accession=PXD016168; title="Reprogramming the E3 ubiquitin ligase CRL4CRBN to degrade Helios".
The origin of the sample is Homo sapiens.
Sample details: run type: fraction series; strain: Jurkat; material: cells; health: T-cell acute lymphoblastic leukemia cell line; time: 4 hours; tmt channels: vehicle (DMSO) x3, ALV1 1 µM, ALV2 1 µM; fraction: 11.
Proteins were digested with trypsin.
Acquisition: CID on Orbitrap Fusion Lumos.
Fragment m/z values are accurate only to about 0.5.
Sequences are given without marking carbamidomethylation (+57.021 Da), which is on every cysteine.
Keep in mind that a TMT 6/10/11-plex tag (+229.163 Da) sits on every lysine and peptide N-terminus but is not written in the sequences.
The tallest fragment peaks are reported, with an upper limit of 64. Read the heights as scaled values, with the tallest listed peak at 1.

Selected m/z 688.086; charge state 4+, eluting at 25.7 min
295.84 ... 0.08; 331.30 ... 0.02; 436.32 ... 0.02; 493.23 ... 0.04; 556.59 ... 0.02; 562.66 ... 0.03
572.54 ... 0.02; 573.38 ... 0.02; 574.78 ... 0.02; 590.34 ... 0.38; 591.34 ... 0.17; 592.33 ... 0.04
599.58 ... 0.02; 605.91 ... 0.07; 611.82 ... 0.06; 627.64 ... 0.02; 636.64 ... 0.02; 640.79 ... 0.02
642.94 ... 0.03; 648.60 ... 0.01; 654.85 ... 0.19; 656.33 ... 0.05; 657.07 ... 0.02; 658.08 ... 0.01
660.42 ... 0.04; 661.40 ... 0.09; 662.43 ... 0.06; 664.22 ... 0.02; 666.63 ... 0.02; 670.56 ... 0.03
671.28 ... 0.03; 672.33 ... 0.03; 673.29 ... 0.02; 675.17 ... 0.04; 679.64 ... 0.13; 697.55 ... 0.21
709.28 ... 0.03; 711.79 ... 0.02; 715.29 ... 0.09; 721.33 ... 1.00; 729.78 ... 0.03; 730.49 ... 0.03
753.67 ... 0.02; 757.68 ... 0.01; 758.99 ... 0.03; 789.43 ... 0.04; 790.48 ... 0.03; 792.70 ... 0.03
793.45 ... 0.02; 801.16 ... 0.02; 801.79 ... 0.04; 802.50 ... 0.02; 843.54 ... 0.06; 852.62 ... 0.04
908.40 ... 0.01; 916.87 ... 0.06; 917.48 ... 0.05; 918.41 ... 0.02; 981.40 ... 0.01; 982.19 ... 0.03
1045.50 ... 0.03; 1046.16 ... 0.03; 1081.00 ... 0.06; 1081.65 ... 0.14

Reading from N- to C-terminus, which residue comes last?
That is arginine (R).

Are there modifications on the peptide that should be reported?
The answer is no.

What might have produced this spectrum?
LHHPGVLCQADGSTEEQAPGSSSR
Confidence: high, 99%

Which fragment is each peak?
y6++ = 295.84; y5 = 493.23; y6 = 590.34; y6 isotope = 591.34; y7 = 661.40; y8 = 789.43